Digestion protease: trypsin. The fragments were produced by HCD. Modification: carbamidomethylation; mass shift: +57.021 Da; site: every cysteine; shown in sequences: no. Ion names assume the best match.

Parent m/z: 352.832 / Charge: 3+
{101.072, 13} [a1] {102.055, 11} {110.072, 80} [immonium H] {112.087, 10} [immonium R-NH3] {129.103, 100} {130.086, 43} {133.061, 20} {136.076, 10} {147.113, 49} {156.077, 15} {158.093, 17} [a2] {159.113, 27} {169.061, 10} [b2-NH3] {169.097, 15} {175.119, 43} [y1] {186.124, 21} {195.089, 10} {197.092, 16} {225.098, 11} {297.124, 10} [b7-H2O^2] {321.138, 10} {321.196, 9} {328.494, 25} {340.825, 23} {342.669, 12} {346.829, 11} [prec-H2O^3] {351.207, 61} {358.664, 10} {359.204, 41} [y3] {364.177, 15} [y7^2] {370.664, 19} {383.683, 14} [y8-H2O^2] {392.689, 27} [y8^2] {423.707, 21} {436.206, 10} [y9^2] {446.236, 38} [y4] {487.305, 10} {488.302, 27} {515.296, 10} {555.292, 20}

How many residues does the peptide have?
Number of residues: 11.

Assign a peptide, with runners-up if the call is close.
QGSGSGHSPSR 0.99

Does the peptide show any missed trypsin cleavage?
It has none.

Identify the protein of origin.
Hornerin (HRNR, Q86YZ3), residues 768 to 778.

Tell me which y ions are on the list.
y1, y3, y4, y7, y8 and y9.

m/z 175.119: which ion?
m/z 175.119 is due to y1, that is, the last residue (R), charge 1+.